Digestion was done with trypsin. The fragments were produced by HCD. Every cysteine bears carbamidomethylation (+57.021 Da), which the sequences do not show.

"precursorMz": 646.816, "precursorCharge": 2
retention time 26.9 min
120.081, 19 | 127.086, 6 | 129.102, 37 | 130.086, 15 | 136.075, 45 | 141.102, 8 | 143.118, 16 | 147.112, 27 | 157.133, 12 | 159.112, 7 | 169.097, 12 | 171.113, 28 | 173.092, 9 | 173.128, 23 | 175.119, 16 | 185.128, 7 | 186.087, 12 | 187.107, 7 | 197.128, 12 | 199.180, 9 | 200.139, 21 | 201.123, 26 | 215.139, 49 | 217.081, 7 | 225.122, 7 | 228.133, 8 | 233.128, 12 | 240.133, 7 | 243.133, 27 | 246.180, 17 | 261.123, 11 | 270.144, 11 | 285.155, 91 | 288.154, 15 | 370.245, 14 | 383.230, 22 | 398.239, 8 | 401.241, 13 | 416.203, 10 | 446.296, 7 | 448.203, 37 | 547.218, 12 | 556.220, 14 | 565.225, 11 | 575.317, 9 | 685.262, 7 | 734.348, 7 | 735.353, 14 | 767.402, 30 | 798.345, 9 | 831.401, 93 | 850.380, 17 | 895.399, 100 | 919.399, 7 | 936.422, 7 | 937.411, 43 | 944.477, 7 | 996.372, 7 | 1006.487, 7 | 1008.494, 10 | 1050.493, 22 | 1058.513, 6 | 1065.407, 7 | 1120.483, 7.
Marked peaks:
175.12 y1
685.26 y5
798.35 y6
895.40 y7
448.20 y7++
171.11 b2
285.16 b3
398.24 b4
734.35 y6-CH4SO
831.40 y7-CH4SO
416.20 y7-CH4SO++
143.12 a2
370.25 a4
Suggested sequence: VANLPLM[Oxidation]DM[Oxidation]TR
Reliability: 90%
Other possibilities: none
Modified residues: oxidation on M7 and oxidation on M9
Chemical formula: C53H93N15O18S2
Calculated monoisotopic mass: 1291.6264 Da
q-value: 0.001
Measured neutral mass: 1291.617 Da
Stretches of unproven order: V1-A2, M7-T10